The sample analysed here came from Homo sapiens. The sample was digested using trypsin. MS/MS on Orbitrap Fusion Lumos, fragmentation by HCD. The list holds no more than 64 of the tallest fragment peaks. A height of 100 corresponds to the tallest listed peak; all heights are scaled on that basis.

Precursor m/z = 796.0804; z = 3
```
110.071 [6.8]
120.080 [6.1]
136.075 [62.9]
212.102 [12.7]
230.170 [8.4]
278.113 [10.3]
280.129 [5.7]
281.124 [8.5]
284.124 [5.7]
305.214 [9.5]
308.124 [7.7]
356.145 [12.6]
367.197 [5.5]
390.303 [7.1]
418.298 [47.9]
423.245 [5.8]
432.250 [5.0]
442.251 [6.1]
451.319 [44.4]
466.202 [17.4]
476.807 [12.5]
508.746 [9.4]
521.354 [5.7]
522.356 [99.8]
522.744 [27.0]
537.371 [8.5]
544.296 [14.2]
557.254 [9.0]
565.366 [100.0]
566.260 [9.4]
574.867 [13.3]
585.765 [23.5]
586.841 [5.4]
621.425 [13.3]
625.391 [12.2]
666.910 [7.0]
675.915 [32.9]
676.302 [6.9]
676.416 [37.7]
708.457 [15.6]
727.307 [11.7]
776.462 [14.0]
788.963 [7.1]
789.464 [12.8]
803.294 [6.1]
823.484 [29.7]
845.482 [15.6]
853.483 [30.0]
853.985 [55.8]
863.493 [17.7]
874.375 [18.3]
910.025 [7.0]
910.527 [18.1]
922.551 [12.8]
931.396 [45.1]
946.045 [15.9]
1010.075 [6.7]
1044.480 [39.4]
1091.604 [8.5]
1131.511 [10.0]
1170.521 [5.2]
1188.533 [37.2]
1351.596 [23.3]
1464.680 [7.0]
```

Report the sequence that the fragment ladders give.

The neutral mass calculated from the precursor m/z 796.0804 and charge 3+ is 2385.219 Da.

y ladder, starting at 19.018 for water plus a proton, read from the C-terminus:
y1 451.319: +432.301 = K(+304.21)
y2 522.356: +71.037 = A
y3 621.425: +99.069 = V
y4 708.457: +87.032 = S
y5 823.484: +115.027 = D
y6 922.551: +99.067 = V
From: last y ion; to: whole peptide (MH+); difference: 1463.68 = a gap, left open

Here is the b series, read from the N-terminus and starting from a proton (1.007):
b 727.307: +726.300 = a gap, left open
b 874.375: +147.068 = F
b 931.396: +57.021 = G
b 1044.480: +113.084 = L/I
b 1131.511: +87.031 = S
b 1188.533: +57.022 = G
b 1351.596: +163.063 = Y
b 1464.680: +113.084 = L/I

That gives [726.300 Da]FGLSGYLVDSVAK(tmtpro); these steps do not settle the rest. L stands for leucine or isoleucine, which have the same mass.

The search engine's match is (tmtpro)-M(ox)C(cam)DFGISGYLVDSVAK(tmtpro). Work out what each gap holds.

726.300 = (tmtpro)-M(ox)C(cam)D (calculated 726.300)
The whole peptide comes to 2385.221 Da, against 2385.219 measured.

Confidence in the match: confident, 99%
Peak annotations: 120.080 Imm-F, 136.075 Imm-Y, 305.214 whole tag, 308.124 internal SGY, 451.319 y1, 522.356 y2, 621.425 y3, 708.457 y4, 727.307 b3, 823.484 y5, 874.375 b4, 922.551 y6, 931.396 b5, 1044.480 b6, 1131.511 b7, 1170.521 b8-H2O, 1188.533 b8, 1351.596 b9, 1464.680 b10